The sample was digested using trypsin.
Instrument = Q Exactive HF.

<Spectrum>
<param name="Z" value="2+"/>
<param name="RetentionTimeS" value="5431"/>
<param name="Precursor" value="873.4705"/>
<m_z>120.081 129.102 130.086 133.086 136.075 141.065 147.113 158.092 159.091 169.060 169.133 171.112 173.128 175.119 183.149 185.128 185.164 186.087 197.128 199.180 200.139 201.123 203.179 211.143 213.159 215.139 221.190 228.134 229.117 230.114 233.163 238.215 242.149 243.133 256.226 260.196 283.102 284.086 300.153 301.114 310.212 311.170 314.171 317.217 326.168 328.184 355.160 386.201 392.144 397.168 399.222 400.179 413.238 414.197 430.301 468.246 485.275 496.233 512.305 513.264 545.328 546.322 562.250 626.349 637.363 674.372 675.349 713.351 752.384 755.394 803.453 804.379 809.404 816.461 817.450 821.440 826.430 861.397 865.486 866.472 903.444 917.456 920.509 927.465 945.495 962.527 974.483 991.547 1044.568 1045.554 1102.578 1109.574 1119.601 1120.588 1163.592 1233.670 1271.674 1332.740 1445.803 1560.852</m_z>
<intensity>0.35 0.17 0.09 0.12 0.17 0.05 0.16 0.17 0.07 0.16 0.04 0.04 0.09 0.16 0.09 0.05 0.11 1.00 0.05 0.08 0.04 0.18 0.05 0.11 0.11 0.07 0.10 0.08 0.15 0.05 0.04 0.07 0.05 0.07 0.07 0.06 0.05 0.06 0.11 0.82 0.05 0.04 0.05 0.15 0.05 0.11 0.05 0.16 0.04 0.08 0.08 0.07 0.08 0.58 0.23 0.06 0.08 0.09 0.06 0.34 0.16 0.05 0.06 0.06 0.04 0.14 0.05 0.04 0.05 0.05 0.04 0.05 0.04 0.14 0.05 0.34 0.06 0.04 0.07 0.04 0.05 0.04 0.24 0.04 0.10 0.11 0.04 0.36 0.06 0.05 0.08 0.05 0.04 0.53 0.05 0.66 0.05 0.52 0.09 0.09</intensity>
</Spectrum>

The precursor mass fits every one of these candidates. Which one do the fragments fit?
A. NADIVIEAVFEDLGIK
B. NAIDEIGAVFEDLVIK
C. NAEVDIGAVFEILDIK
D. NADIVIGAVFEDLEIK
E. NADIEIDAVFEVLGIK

The answer is A.

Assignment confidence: near certain
Assigned peaks:
186.087  b2
301.114  b3
1233.670  y11
414.197  b4
1120.588  y10
1332.740  y12
991.547  y9
120.081  imm. F
821.440  y7
513.264  b5
920.509  y8
430.301  y4
201.123  int. DI-28
158.092  a2
129.102  y1-18
169.060  b2-17
386.201  a4
147.113  y1
545.328  y5
229.117  int. DI
317.217  y3
674.372  y6
213.159  int. IV
185.164  int. IV-28
300.153  int. ADI
328.184  int. DIV
1560.852  y14
130.086  y1-17
399.222  int. ADIV
413.238  int. VIEA
397.168  b4-17
1102.578  y10-18
243.133  int. IE
215.139  int. IE-28
626.349  b6
826.430  b8
260.196  y2
284.086  b3-17
283.102  b3-18
755.394  b7
314.171  int. IEA
809.404  b8-17
392.144  int. FED
171.112  int. AV